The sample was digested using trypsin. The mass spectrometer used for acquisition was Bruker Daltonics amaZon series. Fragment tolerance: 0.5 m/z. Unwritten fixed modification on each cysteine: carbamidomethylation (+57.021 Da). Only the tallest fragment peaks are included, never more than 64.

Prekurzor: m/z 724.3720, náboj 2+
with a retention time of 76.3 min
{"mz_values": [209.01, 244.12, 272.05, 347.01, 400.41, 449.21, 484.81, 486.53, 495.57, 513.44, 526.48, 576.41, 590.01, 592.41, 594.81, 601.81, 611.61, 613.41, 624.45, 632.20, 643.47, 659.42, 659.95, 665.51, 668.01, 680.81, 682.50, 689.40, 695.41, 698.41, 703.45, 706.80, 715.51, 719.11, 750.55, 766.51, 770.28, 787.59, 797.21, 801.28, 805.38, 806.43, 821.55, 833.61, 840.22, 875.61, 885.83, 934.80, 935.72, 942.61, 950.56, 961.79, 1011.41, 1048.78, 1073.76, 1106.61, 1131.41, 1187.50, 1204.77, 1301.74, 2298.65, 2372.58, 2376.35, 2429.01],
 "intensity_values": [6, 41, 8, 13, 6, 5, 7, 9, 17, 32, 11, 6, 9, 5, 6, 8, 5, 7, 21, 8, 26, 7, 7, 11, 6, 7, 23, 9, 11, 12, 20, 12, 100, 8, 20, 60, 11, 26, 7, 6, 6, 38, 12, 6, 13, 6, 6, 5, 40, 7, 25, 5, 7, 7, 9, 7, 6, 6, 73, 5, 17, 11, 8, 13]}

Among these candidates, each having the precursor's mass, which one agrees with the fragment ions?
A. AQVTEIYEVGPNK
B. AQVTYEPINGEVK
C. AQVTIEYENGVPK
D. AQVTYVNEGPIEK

C fits best. Match counts for b and y ions: 9 for A, 7 for B, 12 for C and 6 for D.

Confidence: 99%
Ion assignments: 244.12: y(2); 495.57: b(5)-H2O; 513.44: b(5); 624.45: b(6)-H2O; 643.47: y(6); 715.51: parent-H2O++; 787.59: b(7)-H2O; 805.38: b(7); 806.43: y(7); 934.80: b(8); 935.72: y(8); 1187.50: b(11)-NH3; 1204.77: b(11); 1301.74: b(12)